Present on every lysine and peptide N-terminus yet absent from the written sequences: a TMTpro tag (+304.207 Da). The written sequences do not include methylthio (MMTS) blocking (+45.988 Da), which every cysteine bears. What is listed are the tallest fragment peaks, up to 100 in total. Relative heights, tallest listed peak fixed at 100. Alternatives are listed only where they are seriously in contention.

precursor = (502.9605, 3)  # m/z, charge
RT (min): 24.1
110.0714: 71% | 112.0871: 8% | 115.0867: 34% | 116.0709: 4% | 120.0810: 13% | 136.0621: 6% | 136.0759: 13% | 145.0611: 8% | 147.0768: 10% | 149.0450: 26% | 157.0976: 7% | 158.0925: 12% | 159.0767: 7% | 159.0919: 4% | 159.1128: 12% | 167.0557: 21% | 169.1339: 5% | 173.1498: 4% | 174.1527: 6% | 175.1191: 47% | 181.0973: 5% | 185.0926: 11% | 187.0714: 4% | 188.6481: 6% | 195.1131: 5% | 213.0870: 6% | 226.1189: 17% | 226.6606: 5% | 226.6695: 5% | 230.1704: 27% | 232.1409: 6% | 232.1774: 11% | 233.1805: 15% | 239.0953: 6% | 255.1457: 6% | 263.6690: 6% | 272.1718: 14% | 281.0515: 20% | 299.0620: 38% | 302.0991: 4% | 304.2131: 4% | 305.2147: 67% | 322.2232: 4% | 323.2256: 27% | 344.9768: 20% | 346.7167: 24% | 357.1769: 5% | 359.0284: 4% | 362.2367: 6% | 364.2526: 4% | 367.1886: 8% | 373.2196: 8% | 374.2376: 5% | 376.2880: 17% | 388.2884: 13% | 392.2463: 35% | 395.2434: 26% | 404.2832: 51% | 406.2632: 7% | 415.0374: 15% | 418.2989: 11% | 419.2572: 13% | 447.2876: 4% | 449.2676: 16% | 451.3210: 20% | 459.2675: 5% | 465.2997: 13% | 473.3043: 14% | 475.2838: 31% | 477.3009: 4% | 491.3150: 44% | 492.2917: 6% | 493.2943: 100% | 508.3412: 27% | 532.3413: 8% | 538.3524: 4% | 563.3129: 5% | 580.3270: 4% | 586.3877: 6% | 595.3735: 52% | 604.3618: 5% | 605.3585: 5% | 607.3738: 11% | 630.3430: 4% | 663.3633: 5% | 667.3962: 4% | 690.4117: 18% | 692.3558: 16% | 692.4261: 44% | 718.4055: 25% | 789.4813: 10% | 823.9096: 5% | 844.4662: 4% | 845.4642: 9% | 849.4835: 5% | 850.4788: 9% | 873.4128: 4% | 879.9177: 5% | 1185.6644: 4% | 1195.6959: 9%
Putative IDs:
1. STPQPPSGK, 99%
Formula: C54[13C]14H113N13[15N]4O20
Calculated monoisotopic mass: 1505.8699 Da
Intensity explained: 37%
Bonds covered: 8 of 8
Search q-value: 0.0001
Identified fragments: 451.3210 -> y1, 508.3412 -> y2, 595.3735 -> y3, 692.4261 -> y4, 346.7167 -> y4^2, 789.4813 -> y5, 395.2434 -> y5^2, 459.2675 -> y6^2, 392.2463 -> b1, 493.2943 -> b2, 718.4055 -> b4, 491.3150 -> y2-NH3, 475.2838 -> b2-H2O, 364.2526 -> a1, 465.2997 -> a2, 690.4117 -> a4, 305.2147 -> whole tag

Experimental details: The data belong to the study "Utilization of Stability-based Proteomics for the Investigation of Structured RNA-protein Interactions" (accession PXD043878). This sample is of Homo sapiens origin. The sample: strain: LNCaP; material: nuclear lysate. Protease: trypsin. Instrument = Orbitrap Exploris 480; fragmentation = HCD.